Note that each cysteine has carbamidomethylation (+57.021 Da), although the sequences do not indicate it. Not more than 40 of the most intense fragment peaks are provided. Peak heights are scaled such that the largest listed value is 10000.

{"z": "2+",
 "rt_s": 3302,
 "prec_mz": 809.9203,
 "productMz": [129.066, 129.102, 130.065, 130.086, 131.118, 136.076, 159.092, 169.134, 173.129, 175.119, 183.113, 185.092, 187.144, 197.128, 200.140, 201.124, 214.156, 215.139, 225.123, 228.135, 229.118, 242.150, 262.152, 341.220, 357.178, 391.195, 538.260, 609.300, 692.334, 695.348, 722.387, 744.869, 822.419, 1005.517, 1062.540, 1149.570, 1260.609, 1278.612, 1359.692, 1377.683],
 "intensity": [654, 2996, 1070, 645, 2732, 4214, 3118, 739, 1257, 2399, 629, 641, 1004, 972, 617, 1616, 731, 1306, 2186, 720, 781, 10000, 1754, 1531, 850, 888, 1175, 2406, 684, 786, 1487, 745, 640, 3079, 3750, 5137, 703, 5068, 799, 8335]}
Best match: IQVESGPWLAFESR 99%
Molecular formula: C74H111N19O22 | Theoretical neutral mass: 1617.8151 Da | Share of listed intensity explained: 72% | Backbone bonds with an ion: 11 of 13 | Taxon: Homo sapiens | Measured neutral mass: 1617.826 Da
Peak assignments:
- b2, 242.150
- y12, 1377.683
- y10, 1149.570
- y11, 1278.612
- y9, 1062.540
- imm. W, 159.092
- y8, 1005.517
- y5, 609.300
- y1, 175.119
- b2-NH3, 225.123
- y2, 262.152
- int(VE-CO), 201.124
- b3, 341.220
- y6, 722.387
- y4, 538.260
- y3, 391.195
- int(QVE), 357.178
- int(VE), 229.118
- a2, 214.156
- int(QV), 228.135
- y11-H2O, 1260.609
- int(QV-CO), 200.140

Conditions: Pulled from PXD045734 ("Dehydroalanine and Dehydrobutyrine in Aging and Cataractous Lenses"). The sample was prepared from Homo sapiens. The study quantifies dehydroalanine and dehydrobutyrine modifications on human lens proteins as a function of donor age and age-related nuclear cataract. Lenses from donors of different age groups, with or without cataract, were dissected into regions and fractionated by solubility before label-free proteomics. Conditions of this sample: material: lens fiber cells; extract: urea-insoluble fraction; lens region: inner nucleus. Digestion enzyme: trypsin. Setup: Q Exactive, HCD.